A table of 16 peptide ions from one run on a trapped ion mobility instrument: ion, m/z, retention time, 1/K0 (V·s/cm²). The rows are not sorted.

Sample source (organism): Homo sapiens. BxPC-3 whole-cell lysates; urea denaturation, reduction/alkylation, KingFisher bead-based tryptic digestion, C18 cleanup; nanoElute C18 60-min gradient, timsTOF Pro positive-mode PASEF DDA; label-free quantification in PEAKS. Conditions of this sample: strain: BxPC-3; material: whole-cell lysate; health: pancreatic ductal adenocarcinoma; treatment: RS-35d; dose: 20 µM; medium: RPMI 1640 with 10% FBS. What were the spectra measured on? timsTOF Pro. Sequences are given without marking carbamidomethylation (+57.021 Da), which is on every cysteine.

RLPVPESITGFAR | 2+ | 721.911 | 35.2 min | 1.005
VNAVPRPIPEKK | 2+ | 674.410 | 15.3 min | 1.024
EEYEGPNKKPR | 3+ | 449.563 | 10.3 min | 0.739
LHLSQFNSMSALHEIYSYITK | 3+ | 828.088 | 50.4 min | 0.979
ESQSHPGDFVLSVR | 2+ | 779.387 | 29.2 min | 1.046
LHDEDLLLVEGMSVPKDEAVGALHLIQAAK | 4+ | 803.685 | 51.7 min | 1.077
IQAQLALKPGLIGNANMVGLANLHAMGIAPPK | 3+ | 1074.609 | 47.9 min | 1.266
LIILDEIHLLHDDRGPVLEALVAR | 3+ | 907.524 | 52.3 min | 1.083
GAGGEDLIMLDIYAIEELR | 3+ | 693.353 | 58.9 min | 0.937
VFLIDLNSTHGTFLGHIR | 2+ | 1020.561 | 43.1 min | 1.267
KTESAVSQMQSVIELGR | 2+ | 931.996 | 36.6 min | 1.128
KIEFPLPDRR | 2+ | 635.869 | 25.8 min | 0.951
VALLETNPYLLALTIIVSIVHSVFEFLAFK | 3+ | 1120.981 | 59.0 min | 1.343
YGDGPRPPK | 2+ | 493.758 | 12.3 min | 0.816
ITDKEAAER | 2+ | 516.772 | 10.2 min | 0.855
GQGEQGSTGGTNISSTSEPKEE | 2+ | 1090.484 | 17.8 min | 1.139